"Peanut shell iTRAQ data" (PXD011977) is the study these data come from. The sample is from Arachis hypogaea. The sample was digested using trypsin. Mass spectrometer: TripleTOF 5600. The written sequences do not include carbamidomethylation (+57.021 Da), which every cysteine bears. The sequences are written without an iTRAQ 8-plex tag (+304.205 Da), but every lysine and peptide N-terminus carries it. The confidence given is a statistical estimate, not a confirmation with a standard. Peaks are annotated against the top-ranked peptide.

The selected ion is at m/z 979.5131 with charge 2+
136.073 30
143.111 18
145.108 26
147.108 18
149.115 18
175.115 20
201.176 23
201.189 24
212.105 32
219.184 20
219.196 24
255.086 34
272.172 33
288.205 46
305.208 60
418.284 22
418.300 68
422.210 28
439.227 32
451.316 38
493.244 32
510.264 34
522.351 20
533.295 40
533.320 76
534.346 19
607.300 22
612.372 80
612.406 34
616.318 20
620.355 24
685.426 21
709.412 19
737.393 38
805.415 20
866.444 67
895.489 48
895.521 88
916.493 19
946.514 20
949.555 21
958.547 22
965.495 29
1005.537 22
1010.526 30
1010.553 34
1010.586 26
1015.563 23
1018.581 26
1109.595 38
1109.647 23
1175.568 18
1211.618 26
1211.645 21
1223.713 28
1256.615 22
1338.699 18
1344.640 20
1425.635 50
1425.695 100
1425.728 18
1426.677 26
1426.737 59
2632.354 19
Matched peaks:
y2 272.17
b1 418.30
b2 533.32
y5 612.37
b3 620.36
y6-H2O 709.41
b5-H2O 866.44
y12 1425.70
Candidate: IN[Deamidated]SYTEFADNILPR
Confidence in the match: 0.60